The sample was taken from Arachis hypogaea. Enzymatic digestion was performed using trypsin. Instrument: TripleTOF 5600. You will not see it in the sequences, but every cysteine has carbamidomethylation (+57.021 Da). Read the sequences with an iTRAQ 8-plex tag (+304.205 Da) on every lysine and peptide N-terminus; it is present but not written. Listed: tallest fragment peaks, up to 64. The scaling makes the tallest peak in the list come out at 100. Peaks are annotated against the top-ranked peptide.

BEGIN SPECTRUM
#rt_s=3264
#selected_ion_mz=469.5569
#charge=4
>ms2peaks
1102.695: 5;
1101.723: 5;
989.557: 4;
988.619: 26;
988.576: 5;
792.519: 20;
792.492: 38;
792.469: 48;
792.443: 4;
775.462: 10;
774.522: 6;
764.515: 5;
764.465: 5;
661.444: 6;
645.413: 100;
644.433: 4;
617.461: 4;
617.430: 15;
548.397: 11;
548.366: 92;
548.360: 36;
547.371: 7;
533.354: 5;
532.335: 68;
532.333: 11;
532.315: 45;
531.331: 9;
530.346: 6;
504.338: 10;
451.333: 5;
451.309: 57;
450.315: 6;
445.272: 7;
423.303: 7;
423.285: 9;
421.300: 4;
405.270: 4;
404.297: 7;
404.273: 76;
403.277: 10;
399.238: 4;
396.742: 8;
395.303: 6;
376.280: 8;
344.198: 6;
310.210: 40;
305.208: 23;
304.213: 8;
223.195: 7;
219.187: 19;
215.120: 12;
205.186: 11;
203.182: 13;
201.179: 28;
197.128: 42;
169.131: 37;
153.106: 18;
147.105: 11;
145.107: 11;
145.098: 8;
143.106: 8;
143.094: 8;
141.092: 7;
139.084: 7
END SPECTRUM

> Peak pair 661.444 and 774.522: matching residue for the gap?
Gap: 113.078 | Match: leucine or isoleucine (L/I) | Residue mass: 113.084

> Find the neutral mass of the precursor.
Taking the proton mass 1.00728 off the m/z and then multiplying by 4 gives 1874.198 Da.

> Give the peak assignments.
internal PV-CO (169.131), internal PV (197.128), cleaved tag (305.208), internal PVI (310.210), internal FPV (344.198), a1 (376.280), b1 (404.273), b1 13C (405.270), internal PVIL (423.285), y1 (451.309), a2 (504.338), y2-H2O (530.346), y2-NH3 (531.331), b2 (532.335), y2 (548.366), a3 (617.430), y3-NH3 (644.433), b3 (645.413), y3 (661.444), y4 (774.522), b4-NH3 (775.462), b4 (792.492), b6 (988.619), b7 (1101.723)

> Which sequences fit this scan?
VQLFPVILLPK
Confidence: very strong, 99%